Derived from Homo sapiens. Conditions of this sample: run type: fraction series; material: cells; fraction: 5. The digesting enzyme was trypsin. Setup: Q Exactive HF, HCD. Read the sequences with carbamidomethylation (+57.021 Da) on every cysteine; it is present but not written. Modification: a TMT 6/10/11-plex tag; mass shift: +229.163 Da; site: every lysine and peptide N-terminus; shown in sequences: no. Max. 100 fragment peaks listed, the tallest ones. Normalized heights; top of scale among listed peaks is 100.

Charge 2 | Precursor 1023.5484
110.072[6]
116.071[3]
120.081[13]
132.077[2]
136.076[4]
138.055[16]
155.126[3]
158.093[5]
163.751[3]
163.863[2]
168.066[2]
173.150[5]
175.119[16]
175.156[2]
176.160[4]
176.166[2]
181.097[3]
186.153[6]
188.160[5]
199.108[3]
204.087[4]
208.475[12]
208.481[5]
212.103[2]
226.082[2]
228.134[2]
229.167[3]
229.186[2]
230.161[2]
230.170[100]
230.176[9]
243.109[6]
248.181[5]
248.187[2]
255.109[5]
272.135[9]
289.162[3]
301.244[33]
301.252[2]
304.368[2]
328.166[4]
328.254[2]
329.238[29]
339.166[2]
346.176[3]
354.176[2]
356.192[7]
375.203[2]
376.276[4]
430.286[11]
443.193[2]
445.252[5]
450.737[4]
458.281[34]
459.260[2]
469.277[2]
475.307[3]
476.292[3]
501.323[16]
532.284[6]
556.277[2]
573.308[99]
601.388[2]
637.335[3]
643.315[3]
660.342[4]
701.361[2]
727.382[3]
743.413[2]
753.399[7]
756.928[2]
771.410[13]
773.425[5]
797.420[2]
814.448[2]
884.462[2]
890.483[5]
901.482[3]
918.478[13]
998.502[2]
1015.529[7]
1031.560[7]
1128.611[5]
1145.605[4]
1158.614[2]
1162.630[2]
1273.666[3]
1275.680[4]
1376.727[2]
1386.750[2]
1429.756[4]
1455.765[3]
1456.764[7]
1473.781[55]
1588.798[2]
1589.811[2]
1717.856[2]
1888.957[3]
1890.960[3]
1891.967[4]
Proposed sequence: VEDPTFLNQLQSGVNR (99%)
Chemical formula: C86[13C]4H145N24[15N]O29
Matched intensity: 74%
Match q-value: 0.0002
Source protein: Cytoplasmic dynein 1 heavy chain 1 (DYNC1H1, Q14204)
Location: 236-251
Taxon: Homo sapiens
Precursor neutral mass: 2045.082 Da
Residues the ladder does not order: G13-V14
Assignments: 175.119 [y(1)] | 289.162 [y(2)] | 445.252 [y(4)] | 532.284 [y(5)] | 660.342 [y(6)] | 773.425 [y(7)] | 901.482 [y(8)] | 1015.529 [y(9)] | 1128.611 [y(10)] | 1275.680 [y(11)] | 1376.727 [y(12)] | 1473.781 [y(13)] | 1588.798 [y(14)] | 1717.856 [y(15)] | 329.238 [b(1)] | 458.281 [b(2)] | 573.308 [b(3)] | 771.410 [b(5)] | 918.478 [b(6)] | 1031.560 [b(7)] | 1145.605 [b(8)] | 1273.666 [b(9)] | 1386.750 [b(10)] | 158.093 [y(1)-NH3] | 272.135 [y(2)-NH3] | 643.315 [y(6)-NH3] | 884.462 [y(8)-NH3] | 998.502 [y(9)-NH3] | 1455.765 [y(13)-H2O] | 1456.764 [y(13)-NH3] | 753.399 [b(5)-H2O] | 301.244 [a(1)] | 430.286 [a(2)] | 743.413 [a(5)] | 890.483 [a(6)] | 181.097 [PT-H2O internal] | 199.108 [PT internal] | 228.134 [LN internal] | 243.109 [NQ internal] | 328.166 [PTF-H2O internal] | 346.176 [PTF internal] | 356.192 [LNQ internal] | 375.203 [FLN internal] | 459.260 [PTFL internal] | 469.277 [LNQL internal] | 701.361 [PTFLNQ internal] | 120.081 [imm. F] | 230.170 [tag ion] | 1589.811 [y(14) 13C]